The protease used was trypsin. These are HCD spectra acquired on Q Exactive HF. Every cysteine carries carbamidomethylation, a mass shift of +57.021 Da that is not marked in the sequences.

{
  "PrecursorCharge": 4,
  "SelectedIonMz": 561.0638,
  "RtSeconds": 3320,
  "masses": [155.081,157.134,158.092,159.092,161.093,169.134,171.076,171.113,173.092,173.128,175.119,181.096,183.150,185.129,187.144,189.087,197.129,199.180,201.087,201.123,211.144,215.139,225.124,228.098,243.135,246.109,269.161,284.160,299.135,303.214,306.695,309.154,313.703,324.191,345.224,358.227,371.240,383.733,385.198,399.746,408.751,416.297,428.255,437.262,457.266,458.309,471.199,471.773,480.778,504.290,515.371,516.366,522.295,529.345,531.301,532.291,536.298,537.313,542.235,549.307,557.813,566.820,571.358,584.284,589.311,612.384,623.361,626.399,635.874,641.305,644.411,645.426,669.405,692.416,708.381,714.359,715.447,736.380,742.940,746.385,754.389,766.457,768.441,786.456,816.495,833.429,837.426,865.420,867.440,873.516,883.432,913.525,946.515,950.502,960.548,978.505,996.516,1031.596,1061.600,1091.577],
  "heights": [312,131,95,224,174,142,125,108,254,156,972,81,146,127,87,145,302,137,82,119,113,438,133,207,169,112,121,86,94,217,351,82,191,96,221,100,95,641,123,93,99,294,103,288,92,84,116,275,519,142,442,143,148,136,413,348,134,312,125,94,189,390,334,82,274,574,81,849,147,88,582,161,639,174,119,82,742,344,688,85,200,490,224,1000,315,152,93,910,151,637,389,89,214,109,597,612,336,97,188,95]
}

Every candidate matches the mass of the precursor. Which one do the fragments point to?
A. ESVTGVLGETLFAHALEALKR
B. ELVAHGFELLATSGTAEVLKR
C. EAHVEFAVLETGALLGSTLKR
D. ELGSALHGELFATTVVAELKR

B; ELVAHGFELLATSGTAEVLKR. Series b and y, matched ions: 4 for A, 21 for B, 7 for C and 8 for D.

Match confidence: confident
Assigned peaks:
y1 175.119
b8-H2O 865.420
y5-H2O 626.399
y6 715.447
y8 873.516
b9-H2O 978.505
y9 960.548
y5 644.411
y9 2+ 480.778
y4 515.371
a2 215.139
y10 2+ 531.301
y11 2+ 566.820
b8 883.432
b5-H2O 532.291
b7-H2O 736.380
b9 996.516
y7 816.495
internal AT-H2O 155.081
y3 416.297
y8 2+ 437.262
y9-H2O 2+ 471.773
b6-H2O 589.311
internal AT 173.092
y2 303.214
internal TSG-H2O 228.098
b7 754.389
y5-H2O 2+ 313.703
y11-H2O 2+ 557.813
y10 1061.600
internal TS-CO 161.093
b2 243.135
y10-H2O 2+ 522.295
internal TS 189.087
b2-H2O 225.124
internal LA-CO 157.134
internal LA 185.129
internal TS-H2O 171.076
internal HGFE 471.199
internal TSG 246.109
internal VA 171.113
y8-H2O 2+ 428.255
y6 2+ 358.227
y7 2+ 408.751
b3-H2O 324.191
y1-NH3 158.092
y7-H2O 2+ 399.746
internal AE 201.087
y12 2+ 623.361